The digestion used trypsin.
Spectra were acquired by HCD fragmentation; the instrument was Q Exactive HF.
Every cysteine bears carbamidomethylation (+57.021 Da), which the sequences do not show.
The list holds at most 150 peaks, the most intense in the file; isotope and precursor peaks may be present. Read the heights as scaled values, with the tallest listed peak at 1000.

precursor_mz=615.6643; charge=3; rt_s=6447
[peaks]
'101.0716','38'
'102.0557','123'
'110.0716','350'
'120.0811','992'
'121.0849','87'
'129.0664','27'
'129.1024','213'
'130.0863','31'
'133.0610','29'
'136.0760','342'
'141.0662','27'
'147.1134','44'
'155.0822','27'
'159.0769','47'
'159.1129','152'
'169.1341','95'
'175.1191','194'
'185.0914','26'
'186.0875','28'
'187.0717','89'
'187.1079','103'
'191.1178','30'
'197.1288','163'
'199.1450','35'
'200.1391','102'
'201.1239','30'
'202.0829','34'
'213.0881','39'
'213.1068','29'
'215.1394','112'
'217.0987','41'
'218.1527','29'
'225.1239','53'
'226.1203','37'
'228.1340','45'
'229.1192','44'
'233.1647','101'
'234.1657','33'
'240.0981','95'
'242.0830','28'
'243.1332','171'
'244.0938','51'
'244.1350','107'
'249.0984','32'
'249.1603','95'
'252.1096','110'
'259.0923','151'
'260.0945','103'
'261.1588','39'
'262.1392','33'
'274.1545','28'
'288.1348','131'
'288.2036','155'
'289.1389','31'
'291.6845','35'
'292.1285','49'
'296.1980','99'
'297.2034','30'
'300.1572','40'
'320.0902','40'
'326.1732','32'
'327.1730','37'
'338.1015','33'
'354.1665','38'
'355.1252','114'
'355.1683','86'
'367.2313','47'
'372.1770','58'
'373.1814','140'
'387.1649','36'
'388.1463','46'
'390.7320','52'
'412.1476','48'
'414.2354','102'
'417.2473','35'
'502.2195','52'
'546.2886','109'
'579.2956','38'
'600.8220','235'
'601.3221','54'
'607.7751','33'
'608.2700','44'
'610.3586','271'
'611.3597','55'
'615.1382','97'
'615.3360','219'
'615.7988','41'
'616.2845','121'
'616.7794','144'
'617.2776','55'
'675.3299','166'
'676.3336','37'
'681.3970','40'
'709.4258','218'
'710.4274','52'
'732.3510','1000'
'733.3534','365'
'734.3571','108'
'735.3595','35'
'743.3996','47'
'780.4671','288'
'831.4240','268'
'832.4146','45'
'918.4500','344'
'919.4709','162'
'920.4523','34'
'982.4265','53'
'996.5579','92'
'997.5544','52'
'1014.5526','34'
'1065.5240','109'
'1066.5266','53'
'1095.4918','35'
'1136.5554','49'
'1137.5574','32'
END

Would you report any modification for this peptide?
No modification to report.

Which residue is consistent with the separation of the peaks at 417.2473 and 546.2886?
Gap of 129.0413 observed, consistent with residue mass 129.0426 for glutamate (E).

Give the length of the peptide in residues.
Number of residues: 17.

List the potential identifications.
  AKDVPVVAFSVGEEELR [confident, 99%]

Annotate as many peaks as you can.
102.0557 [E immonium], 120.0811 [F immonium], 121.0849 [F immonium iso1], 159.0769 [int. GE-CO], 159.1129 [int. SV-CO], 169.1341 [int. VP-CO], 175.1191 [y1], 187.0717 [int. GE], 187.1079 [int. SV], 197.1288 [int. VP], 199.1450 [int. VV], 200.1391 [b2], 215.1394 [int. EL-CO], 225.1239 [int. EL-H2O], 243.1332 [int. EL], 259.0923 [int. EE], 288.2036 [y2], 296.1980 [int. VPV], 297.2034 [int. VPV iso1], 354.1665 [int. EEL-H2O], 367.2313 [int. PVVA], 372.1770 [int. EEL], 390.7320 [b8++], 414.2354 [b4], 417.2473 [y3], 546.2886 [y4], 610.3586 [b6], 611.3597 [b6 iso1], 675.3299 [y5], 676.3336 [y5 iso1], 709.4258 [b7], 710.4274 [b7 iso1], 732.3510 [y6], 733.3534 [y6 iso1], 734.3571 [y6 iso2], 735.3595 [y6 iso3], 780.4671 [b8], 831.4240 [y7], 918.4500 [y8], 996.5579 [b10-H2O], 997.5544 [b10-H2O iso1], 1014.5526 [b10], 1065.5240 [y9], 1066.5266 [y9 iso1], 1136.5554 [y10], 1137.5574 [y10 iso1]